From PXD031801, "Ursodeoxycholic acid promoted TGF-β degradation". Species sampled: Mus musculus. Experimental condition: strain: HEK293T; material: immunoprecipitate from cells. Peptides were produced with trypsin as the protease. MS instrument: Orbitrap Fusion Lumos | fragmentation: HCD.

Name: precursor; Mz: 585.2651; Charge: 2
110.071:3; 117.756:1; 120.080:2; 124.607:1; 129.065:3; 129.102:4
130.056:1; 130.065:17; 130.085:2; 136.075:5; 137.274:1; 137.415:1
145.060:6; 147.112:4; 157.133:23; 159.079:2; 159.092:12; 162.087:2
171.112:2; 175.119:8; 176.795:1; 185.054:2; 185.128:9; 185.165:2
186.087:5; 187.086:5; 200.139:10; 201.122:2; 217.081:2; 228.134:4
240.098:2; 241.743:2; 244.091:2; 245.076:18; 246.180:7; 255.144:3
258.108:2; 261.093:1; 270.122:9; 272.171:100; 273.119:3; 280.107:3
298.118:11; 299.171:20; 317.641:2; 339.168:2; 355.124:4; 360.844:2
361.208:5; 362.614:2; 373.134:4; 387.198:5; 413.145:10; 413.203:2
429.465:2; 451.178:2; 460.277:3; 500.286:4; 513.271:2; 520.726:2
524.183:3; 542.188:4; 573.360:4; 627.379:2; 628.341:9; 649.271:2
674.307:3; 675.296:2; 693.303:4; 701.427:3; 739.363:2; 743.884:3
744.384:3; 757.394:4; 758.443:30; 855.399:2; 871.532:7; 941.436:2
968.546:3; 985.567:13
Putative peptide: (-17.03)-QWDEQLDPR
Estimated probability: 0.99
Not ruled out: nothing close
Modifications: cyclisation to pyroglutamate on the N-terminus | Calculated monoisotopic mass: 1168.5149 Da | Error: +0.6 ppm | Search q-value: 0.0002 | Species: Mus musculus | Residues whose order the peaks leave open: Q1-W2
Marked peaks:
  272.17 y2
  159.09 imm W
  298.12 b2
  413.15 b3
  628.34 y5
  270.12 a2
  175.12 y1
  387.20 y3
  500.29 y4
  355.12 internal DEQ-H2O
  542.19 b4
  373.13 internal DEQ
  255.14 y2-NH3
  280.11 b2-H2O
  524.18 b4-H2O
Probable second peptide in the scan: AINIGQLVDVK, 2+, precursor 585.35. Ions: y1 147.11, b2 185.13, y2 246.18, b3 299.17, y3 361.21, y4 460.28, y5 573.36, y7 758.44, y9 985.57